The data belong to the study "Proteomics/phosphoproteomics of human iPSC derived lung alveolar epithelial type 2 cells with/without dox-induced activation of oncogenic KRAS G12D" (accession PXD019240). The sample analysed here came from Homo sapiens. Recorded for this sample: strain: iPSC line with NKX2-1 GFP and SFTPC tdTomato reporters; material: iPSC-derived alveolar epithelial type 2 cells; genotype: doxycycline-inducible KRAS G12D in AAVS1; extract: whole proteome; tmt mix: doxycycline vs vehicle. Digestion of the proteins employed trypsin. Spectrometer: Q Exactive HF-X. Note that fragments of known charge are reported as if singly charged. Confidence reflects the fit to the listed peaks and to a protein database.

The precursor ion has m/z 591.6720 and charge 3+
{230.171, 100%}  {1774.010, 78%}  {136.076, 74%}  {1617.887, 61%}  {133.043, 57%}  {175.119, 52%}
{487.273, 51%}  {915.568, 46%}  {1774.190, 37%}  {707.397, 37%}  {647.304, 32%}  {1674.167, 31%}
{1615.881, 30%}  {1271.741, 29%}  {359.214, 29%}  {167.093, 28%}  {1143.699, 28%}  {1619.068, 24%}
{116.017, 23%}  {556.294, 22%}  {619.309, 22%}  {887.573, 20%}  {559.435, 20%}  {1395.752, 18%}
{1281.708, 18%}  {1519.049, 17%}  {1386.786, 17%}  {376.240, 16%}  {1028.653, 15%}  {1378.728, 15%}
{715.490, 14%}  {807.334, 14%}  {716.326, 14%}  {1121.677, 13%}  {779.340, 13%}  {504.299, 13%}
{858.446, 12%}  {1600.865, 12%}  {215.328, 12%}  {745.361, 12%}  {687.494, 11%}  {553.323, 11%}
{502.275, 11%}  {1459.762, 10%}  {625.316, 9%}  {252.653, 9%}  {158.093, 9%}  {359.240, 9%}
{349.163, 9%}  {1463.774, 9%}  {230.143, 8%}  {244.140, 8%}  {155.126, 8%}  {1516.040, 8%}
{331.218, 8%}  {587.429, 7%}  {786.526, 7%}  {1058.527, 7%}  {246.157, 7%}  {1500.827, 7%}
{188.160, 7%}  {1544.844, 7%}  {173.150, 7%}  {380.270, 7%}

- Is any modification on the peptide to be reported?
  Modified: yes (a TMT 6/10/11-plex tag on the N-terminus and a TMT 6/10/11-plex tag on K1).

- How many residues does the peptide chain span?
  Residue count: 11.

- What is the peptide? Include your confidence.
  (tmt)-K(tmt)QAEINENNVR (very strong, 99%)

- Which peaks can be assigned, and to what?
  175.119 = y1, 502.275 = y4, 745.361 = y6, 858.446 = y7, 1058.527 = y9, 587.429 = b1, 715.490 = b2, 786.526 = b3, 915.568 = b4, 1028.653 = b5, 1271.741 = b7, 158.093 = y1-NH3, 559.435 = a1, 687.494 = a2, 887.573 = a4, 230.171 = intact tag

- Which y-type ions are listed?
  y1, y4, y6, y7 and y9.

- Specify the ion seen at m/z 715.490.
  m/z 715.490 is assigned as b2, that is, the first 2 residues (KQ), charge 1+.

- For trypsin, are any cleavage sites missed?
  1 altogether: after K1.